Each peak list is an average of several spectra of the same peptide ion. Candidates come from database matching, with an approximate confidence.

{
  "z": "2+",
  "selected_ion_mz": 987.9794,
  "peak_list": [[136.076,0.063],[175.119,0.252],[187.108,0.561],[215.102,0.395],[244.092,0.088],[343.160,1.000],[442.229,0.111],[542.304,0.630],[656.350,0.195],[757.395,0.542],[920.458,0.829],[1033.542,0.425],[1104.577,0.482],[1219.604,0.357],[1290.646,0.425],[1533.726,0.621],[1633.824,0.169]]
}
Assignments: 175.119 is y(1) | 542.304 is y(5) | 656.350 is y(6) | 757.395 is y(7) | 920.458 is y(8) | 1033.542 is y(9) | 1104.577 is y(10) | 1219.604 is y(11) | 1290.646 is y(12) | 1533.726 is y(14) | 215.102 is b(2) | 343.160 is b(3) | 442.229 is b(4) | 187.108 is a(2) | 244.092 is NE internal | 136.076 is imm Y
Assignment: DVQVNEADALYTNPAQAR (confidence 0.99)
Modifications: none
Formula: C83H131N25O31
Calculated mass: 1973.9443 Da
Matched intensity: 98%
Backbone bonds with an ion: 12 of 17
Source protein: D-tagatose-1,6-bisphosphate aldolase subunit GatY (gatY, P0C8J6)
Location: 144-161
Species: Escherichia coli

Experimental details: The sample was obtained from Escherichia coli. These are HCD spectra.